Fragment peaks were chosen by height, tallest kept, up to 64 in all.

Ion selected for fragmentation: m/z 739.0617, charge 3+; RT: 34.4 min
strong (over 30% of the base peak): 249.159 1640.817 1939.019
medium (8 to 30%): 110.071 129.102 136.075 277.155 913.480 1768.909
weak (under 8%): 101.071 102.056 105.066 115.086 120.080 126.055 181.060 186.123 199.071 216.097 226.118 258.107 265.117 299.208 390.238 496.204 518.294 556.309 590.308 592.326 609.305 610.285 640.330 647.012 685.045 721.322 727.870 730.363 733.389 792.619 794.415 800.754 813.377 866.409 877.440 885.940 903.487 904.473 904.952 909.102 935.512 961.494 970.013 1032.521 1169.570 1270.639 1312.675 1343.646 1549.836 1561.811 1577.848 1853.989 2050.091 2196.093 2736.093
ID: YILGKGEALTHEQKERLTE
Assignment confidence: firm
Elemental formula: C97H159N27O32
Precursor error: -0.5 ppm
Share of listed intensity explained: 78%
Bonds covered: 11 of 18
Measured neutral mass: 2214.163 Da
Order not shown by the fragments: Y1-I2, G6-E7, A8-L9, Q13-E15, L17-E19
Matched peaks:
- 101.071: imm Q
- 102.056: imm E
- 110.071: imm H
- 136.075: imm Y
- 186.123: int GK
- 249.159: a2
- 258.107: int EQ
- 277.155: b2
- 299.208: int LGK
- 390.238: b3
- 518.294: y4
- 592.326: b11++
- 647.012: y17+++
- 727.870: y12++
- 733.389: parent-NH3+++
- 903.487: y7
- 904.473: y16-H2O++
- 904.952: y16-NH3++
- 913.480: y16++
- 961.494: y17-NH3++
- 970.013: y17++
- 1032.521: y8
- 1169.570: y9
- 1270.639: y10
- 1312.675: b12
- 1640.817: y14
- 1768.909: y15
- 1853.989: b16
- 1939.019: y17
- 2050.091: b18-H2O

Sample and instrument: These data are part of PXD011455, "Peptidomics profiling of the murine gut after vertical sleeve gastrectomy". Origin (species): Mus musculus. Sample conditions: extract: 80% acetonitrile supernatant, HLB solid phase extraction, reduced and alkylated peptides. Note that the peptides were measured with no protease digestion. Data were collected on Q Exactive.